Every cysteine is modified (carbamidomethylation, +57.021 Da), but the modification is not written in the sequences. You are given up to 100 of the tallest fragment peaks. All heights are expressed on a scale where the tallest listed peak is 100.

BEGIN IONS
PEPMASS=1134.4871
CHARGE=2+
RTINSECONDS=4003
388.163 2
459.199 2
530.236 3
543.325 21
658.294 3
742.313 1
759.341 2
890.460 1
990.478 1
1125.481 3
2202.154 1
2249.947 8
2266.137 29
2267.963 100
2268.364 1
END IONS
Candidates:
#1 CNLAAQTCEDDTCSVPWLK (confidence 90%)
Modifications: only the fixed ones
Chemical formula: C93H146N26O34S3
Monoisotopic mass: 2266.9657 Da
Intensity explained: 77%
Bond coverage: 6 of 18
Precursor neutral mass: 2266.960 Da
Explained peaks: 2267.963 [p] | 543.325 [y4] | 658.294 [b6] | 530.236 [b5] | 1125.481 [p-H2O 2+] | 388.163 [b3] | 759.341 [b7] | 459.199 [b4] | 742.313 [b7-NH3]

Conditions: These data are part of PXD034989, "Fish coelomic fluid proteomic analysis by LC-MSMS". The protein sample was treated with trypsin for digestion. The data come from timsTOF Pro.